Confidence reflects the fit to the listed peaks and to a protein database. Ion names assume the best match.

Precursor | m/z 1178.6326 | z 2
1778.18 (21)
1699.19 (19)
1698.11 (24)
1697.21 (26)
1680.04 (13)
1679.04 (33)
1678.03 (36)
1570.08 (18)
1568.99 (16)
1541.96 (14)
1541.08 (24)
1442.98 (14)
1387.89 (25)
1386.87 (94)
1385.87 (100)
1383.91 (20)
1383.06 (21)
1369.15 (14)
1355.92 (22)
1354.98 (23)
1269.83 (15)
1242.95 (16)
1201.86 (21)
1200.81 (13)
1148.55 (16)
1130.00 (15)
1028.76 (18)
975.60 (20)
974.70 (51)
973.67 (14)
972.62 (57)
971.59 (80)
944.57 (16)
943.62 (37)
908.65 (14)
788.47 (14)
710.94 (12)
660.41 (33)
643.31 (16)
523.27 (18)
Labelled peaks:
y4 523.27
y5 660.41
y6 788.47
a9 943.62
b9 971.59
b9 13C 972.62
y8 974.70
y8 13C 975.60
b10 1028.76
y10 1200.81
b12 1269.83
a13 1354.98
b13 1383.06
b13 13C 1383.91
y12 1385.87
y12 13C 1386.87
a15 1541.08
b15 1568.99
b15 13C 1570.08
y14 1678.03
y14 13C 1679.04
b16 1697.21
b16 13C 1698.11
Proposed peptide: GLRPGVVYEGQLISVQHYGQR
Est. probability: 0.90
Mods: none; Mass error: +2.5 ppm; Share of listed intensity explained: 74%; Precursor neutral mass: 2355.251 Da

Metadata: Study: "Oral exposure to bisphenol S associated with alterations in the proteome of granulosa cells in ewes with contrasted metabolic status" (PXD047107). In terms of species, the sample is from Ovis aries. The sample: strain: Ile-de-France; material: granulosa cells from preovulatory follicles; fraction: gel band 1. Digestion: trypsin. Acquisition instrument: LTQ Orbitrap Velos. The fragment scans are low resolution (about ±0.5 m/z).